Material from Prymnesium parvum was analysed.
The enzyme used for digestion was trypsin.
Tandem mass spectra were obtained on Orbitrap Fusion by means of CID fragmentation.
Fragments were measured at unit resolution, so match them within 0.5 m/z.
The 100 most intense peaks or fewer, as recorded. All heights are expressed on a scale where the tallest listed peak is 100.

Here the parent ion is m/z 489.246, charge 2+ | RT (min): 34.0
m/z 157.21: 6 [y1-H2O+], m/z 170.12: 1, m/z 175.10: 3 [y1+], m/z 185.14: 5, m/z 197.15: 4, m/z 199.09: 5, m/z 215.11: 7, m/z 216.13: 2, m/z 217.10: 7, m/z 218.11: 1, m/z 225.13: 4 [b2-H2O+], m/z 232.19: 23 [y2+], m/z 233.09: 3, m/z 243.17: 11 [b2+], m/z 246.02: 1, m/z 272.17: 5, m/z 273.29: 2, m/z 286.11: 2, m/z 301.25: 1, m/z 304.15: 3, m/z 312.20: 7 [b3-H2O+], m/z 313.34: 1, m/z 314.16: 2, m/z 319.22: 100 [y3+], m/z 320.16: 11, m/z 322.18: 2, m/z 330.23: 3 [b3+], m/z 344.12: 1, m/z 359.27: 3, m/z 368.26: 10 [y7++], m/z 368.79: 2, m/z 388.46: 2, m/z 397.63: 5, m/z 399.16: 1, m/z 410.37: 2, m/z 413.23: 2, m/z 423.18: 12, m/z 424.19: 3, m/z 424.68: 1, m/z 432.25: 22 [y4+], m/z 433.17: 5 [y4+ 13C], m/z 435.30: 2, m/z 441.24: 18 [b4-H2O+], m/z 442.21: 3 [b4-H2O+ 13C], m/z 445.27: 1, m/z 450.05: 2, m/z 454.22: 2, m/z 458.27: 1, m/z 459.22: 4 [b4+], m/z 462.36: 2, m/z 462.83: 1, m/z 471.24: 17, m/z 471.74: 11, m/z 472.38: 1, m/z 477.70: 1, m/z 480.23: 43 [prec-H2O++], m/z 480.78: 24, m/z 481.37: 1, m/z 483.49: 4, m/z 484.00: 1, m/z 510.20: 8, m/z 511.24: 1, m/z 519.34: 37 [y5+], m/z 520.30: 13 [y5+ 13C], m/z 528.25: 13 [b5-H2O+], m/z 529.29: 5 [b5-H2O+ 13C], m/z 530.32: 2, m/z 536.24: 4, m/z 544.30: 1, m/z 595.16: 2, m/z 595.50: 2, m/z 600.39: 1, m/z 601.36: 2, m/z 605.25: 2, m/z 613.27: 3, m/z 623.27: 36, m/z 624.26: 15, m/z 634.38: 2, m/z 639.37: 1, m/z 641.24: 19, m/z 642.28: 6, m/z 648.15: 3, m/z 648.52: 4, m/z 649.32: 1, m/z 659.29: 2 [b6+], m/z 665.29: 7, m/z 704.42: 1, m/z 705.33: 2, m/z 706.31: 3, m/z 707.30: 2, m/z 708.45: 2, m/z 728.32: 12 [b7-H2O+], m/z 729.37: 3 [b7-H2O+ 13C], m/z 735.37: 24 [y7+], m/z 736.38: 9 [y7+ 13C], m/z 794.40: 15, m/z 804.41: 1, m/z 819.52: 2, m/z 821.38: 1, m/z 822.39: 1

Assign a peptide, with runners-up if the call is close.
ELSESISGR
Confidence in the match: 0.99
Other candidates: -

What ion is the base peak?
The signal at m/z 319.22 corresponds to y3+, namely the last 3 residues (SGR), charge 1+.

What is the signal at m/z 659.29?
The ion at m/z 659.29 is b6+, corresponding to the first 6 residues (ELSESI), charge 1+.